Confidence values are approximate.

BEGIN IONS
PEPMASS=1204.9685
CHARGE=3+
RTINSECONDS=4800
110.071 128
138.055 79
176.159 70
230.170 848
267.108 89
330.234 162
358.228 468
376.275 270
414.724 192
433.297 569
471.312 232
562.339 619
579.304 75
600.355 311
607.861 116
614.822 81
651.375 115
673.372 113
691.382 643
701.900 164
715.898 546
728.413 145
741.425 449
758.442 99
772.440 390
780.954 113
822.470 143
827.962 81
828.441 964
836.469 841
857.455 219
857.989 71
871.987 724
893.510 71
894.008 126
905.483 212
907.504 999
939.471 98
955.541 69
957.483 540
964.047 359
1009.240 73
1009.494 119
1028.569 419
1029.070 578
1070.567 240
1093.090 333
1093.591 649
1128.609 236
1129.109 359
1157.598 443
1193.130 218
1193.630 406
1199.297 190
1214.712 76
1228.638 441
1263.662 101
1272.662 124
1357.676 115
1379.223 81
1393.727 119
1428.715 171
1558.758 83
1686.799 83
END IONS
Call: (tmt)-QIEQEK(tmt)SELQAALEEAEASLEHEEGK(tmt) (0.99)
Modifications: a TMT 6/10/11-plex tag on the N-terminus, a TMT 6/10/11-plex tag on K6 and a TMT 6/10/11-plex tag on K26; Chemical formula: C146[13C]12H257N36[15N]3O56; Monoisotopic mass: 3611.8775 Da; Precursor error: +1.7 ppm; Bonds covered: 25 of 25; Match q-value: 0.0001; From protein: Myosin-1 (Myh1, Q5SX40); Location: 1539-1564; Organism: Mus musculus; Order not fixed by the main ion series: none
Peak identities: 110.071 imm(H) | 230.170 tag ion | 267.108 internal EH | 330.234 a1 | 358.228 b1 | 376.275 y1 | 414.724 y5²⁺ | 433.297 y2 | 471.312 b2 | 562.339 y3 | 579.304 y8²⁺ | 600.355 b3 | 607.861 b6²⁺ | 614.822 y9²⁺ | 651.375 b7²⁺ | 673.372 y4-H2O | 691.382 y4 | 715.898 b8²⁺ | 728.413 b4 | 772.440 b9²⁺ | 827.962 b10-NH3²⁺ | 828.441 y5 | 836.469 b10²⁺ | 857.455 b5 | 871.987 b11²⁺ | 907.504 b12²⁺ | 939.471 y6-H2O | 955.541 b13-NH3²⁺ | 957.483 y6 | 964.047 b13²⁺ | 1028.569 b14²⁺ | 1029.070 b14²⁺ iso1 | 1070.567 y7 | 1093.090 b15²⁺ | 1093.591 b15²⁺ iso1 | 1128.609 b16²⁺ | 1129.109 b16²⁺ iso1 | 1157.598 y8 | 1193.130 b17²⁺ | 1193.630 b17²⁺ iso1 | 1199.297 parent-NH3³⁺ | 1214.712 b6 | 1228.638 y9 | 1263.662 b19-NH3²⁺ | 1357.676 y10 | 1428.715 y11 | 1686.799 y13

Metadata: Sample from Mus musculus. Sample details: strain: C57BL/6J; material: quadriceps muscle; extract: TiO2 phosphopeptide enrichment (acetyl-lysine flow-through); sex: male; mixed groups: young, aged, aged + Corylin, pooled reference. The proteins had been digested by trypsin. Instrument = Orbitrap Fusion Lumos.